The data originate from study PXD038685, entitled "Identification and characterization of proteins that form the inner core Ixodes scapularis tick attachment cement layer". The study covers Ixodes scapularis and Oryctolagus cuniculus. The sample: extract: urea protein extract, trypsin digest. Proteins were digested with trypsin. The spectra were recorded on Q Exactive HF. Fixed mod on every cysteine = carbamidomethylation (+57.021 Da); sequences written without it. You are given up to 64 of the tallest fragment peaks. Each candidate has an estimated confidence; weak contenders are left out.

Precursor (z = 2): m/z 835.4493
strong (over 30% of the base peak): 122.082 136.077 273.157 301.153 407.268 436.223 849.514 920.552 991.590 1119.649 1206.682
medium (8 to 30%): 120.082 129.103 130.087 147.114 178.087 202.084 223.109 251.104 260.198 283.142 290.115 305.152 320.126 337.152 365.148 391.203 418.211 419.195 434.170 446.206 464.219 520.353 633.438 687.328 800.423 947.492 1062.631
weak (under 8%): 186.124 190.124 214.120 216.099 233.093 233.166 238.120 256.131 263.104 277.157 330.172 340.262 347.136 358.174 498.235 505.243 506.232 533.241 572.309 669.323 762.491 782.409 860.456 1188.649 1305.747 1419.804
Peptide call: YSGGVSGAAASEILFIK
Estimated confidence: 0.99
Calculated mass: 1668.8723 Da; Backbone bonds with an ion: 13 of 16
Peak labels:
y1: 147.114
y2: 260.198
y3: 407.268
y4: 520.353
y5: 633.438
y7: 849.514
y8: 920.552
y9: 991.590
y10: 1062.631
y11: 1119.649
y12: 1206.682
y13: 1305.747
y15: 1419.804
b2: 251.104
b4: 365.148
b5: 464.219
y1-H2O: 129.103
y1-NH3: 130.087
b2-H2O: 233.093
b3-H2O: 290.115
b4-H2O: 347.136
b5-H2O: 446.206
b6-H2O: 533.241
a2: 223.109
a4: 337.152
a5: 436.223
int SGG: 202.084
int GGV: 214.120
int SGA: 216.099
int SGGV: 301.153
F immonium: 120.082
Y immonium: 136.077